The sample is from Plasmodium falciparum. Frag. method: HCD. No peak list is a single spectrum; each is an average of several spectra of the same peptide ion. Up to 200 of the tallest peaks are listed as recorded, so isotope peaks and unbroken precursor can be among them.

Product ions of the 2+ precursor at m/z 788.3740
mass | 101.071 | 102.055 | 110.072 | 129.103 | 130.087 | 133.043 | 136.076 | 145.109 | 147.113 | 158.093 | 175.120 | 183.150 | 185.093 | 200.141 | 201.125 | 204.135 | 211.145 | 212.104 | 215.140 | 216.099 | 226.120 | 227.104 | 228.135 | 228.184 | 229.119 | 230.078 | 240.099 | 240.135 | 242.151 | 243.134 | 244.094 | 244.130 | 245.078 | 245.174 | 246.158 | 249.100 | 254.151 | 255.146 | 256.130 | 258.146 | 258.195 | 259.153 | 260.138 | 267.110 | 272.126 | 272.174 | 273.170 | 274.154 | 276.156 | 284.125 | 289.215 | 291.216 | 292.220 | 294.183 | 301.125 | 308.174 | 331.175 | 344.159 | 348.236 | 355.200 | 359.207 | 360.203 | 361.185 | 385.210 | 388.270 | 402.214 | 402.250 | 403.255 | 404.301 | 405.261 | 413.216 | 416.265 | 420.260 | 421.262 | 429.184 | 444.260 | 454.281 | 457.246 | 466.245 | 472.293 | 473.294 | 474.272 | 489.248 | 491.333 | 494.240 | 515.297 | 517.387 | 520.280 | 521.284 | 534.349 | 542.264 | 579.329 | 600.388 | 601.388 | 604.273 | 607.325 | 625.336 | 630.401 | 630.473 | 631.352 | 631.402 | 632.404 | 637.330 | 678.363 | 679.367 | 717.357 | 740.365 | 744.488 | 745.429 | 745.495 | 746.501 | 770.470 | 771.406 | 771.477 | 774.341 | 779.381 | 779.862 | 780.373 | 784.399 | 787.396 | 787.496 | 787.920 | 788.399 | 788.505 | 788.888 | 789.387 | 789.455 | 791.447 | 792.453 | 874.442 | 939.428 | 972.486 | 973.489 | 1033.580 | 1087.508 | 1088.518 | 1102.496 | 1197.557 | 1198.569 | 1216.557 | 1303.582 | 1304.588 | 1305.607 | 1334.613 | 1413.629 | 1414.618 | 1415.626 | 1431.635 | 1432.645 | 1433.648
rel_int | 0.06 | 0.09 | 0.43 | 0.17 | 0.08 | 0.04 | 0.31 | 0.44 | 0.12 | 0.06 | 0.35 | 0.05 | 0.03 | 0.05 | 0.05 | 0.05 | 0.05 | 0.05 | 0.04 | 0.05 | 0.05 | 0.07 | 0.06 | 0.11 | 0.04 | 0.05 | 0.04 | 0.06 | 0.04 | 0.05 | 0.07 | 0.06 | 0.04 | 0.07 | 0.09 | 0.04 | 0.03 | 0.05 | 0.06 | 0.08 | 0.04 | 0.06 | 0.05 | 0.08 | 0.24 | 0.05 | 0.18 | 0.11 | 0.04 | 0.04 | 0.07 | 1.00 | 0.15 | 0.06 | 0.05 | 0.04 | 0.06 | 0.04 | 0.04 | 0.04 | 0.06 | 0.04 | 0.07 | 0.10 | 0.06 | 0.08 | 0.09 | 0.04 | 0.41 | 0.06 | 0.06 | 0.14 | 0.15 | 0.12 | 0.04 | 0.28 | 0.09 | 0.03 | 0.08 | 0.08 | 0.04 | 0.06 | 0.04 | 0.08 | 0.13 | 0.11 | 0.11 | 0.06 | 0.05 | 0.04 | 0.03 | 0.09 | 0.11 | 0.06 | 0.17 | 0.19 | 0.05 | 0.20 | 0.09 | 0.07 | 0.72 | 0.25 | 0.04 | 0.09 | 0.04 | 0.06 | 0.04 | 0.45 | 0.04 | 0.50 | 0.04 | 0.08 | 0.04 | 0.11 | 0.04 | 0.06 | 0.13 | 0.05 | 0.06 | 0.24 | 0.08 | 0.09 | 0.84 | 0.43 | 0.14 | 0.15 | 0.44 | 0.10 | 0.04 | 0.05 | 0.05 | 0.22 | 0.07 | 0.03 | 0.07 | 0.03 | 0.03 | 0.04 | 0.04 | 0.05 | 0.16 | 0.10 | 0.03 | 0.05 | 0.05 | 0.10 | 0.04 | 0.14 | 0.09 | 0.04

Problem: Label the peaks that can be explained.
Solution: 101.07 = imm. Q, 102.06 = imm. E, 136.08 = imm. Y, 145.11 = cleaved tag, 158.09 = y1-NH3, 175.12 = y1, 245.17 = a1, 273.17 = b1, 344.16 = y3-NH3, 360.20 = b2, 361.19 = y3, 457.25 = y4-NH3, 474.27 = y4, 489.25 = b3, 604.27 = b4, 637.33 = y5, 774.34 = b6-H2O, 779.38 = parent-H2O²⁺, 779.86 = parent-NH3²⁺, 780.37 = parent-NH3²⁺ M+1, 784.40 = y6, 939.43 = b7, 972.49 = y8, 973.49 = y8 M+1, 1087.51 = y9, 1088.52 = y9 M+1, 1102.50 = b8, 1197.56 = b9-H2O, 1198.57 = b9-H2O M+1, 1216.56 = y10, 1303.58 = y11, 1304.59 = y11 M+1, 1305.61 = y11 M+2

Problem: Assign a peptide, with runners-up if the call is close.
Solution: [+144.1021]-QSEDSTFYLGER [very high]

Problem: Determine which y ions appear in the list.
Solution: y1, y3, y4, y5, y6, y8, y9, y10 and y11.

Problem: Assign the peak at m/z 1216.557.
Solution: The signal at m/z 1216.557 is annotated y10: the last 10 residues (EDSTFYLGER), charge 1+.

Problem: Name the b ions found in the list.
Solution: b1, b2, b3, b4, b7 and b8.